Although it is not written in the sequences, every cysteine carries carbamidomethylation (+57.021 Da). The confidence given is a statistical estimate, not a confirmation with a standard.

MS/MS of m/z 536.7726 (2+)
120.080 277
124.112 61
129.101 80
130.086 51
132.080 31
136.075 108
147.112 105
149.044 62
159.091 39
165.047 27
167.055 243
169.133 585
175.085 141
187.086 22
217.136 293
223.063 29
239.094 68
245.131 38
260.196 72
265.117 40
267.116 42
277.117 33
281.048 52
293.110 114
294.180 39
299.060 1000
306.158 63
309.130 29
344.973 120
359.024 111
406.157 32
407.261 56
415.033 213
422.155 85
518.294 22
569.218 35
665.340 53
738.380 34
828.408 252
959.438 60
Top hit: LMYEEFLK
Reliability: 0.99
Alternatives: none
Modifications: none
Mass error: -0.4 ppm
Explained intensity: 34%
Bonds covered: 6 of 7
From protein: cAMP-dependent protein kinase regulatory subunit (DASC09_017980, A0AAV5QI04)
Residues: 281-288
Order not fixed by the main ion series: none
Peak labels: a2 = 217.14, F immonium = 120.08, y6 = 828.41, Y immonium = 136.08, y1 = 147.11, YEE internal = 422.16, y1-H2O = 129.10, y2 = 260.20, y7 = 959.44, y3 = 407.26, y5 = 665.34, y1-NH3 = 130.09, b2 = 245.13, YEEF internal = 569.22, EEF internal = 406.16, y4-H2O = 518.29

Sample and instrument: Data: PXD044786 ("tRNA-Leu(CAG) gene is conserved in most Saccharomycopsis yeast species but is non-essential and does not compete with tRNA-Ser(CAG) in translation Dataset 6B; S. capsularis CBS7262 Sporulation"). The sample is from Saccharomycopsis capsularis. Protease for the digest: trypsin. Note that the instrument was Q Exactive. Fragment peaks have been charge-reduced to 1+ wherever their charge could be determined.